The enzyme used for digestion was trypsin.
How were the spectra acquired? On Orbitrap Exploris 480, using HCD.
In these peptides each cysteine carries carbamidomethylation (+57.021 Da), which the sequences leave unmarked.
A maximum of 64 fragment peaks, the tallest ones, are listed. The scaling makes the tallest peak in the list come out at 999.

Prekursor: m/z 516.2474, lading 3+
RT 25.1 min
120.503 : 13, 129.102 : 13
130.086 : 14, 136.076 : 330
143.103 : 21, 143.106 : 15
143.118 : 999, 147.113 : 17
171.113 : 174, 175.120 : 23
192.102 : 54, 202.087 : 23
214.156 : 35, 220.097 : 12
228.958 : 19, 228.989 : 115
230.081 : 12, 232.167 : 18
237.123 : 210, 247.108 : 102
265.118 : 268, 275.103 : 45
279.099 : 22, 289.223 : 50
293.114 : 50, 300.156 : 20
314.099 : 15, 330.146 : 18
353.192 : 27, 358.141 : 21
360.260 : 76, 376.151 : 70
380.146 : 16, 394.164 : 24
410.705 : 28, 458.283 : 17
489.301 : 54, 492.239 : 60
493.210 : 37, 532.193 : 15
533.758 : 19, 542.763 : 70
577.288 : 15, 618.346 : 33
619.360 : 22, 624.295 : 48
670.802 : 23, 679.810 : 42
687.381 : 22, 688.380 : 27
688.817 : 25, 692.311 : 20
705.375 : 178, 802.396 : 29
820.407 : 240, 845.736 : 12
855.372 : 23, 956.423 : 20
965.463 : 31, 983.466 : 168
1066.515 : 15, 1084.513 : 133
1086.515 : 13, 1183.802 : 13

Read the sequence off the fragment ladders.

A precursor at m/z 516.2474 with charge 3+ means a neutral mass of 1545.720 Da.

Starting from water plus a proton (19.018), the y series reads from the C-terminus:
y1 147.113: +128.095 = K
y2 289.223: +142.110 = K(+14.02)
y3 360.260: +71.037 = A
y4 489.301: +129.041 = E
y5 618.346: +129.045 = E
y6 705.375: +87.029 = S
y7 820.407: +115.032 = D
y8 983.466: +163.059 = Y
y9 1084.513: +101.047 = T
Final y -> MH+: 462.21 = a gap, not read here

b-ion ladder, read starting at the N-terminus, from a single proton (1.007):
b2 171.113: +170.106 = tentatively A + V, or G + L/I, order unknown
b3 300.156: +129.043 = E

From b 300.156, y 1084.513 and the neutral mass: 163.07 = Y

These singly charged ions give only part of the sequence: <gap 170.106>EYTYDSEEAK[+14.0157]K.

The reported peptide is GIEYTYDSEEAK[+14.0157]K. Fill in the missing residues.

The gap of 170.106 is GI, calculated 170.106.
Total: 1545.720 Da calculated, 1545.720 Da from the precursor.

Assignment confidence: fairly confident
Labelled peaks: a2 at 143.118; Y immonium at 136.076; internal YT at 265.118; y7 at 820.407; internal YT-28 at 237.123; y6 at 705.375; b2 at 171.113; y8 at 983.466; y9 at 1084.513; internal YT-18 at 247.108; y3 at 360.260; internal EYT-18 at 376.151; y9(2+) at 542.763; y8(2+) at 492.239; y4 at 489.301; internal EY at 293.114; y2 at 289.223; y10(2+) at 624.295; internal EY-18 at 275.103; y11-18(2+) at 679.810; internal AK[+14.0157] at 214.156; y5 at 618.346; y8-18 at 965.463; y7-18 at 802.396; y7(2+) at 410.705; y6(2+) at 353.192; y11(2+) at 688.817; internal EYT at 394.164; internal YD at 279.099; b3 at 300.156; b12-17(2+) at 692.311; y9-18(2+) at 533.758; y1 at 147.113; internal TYD at 380.146; y9-18 at 1066.515; y1-17 at 130.086; y1-18 at 129.102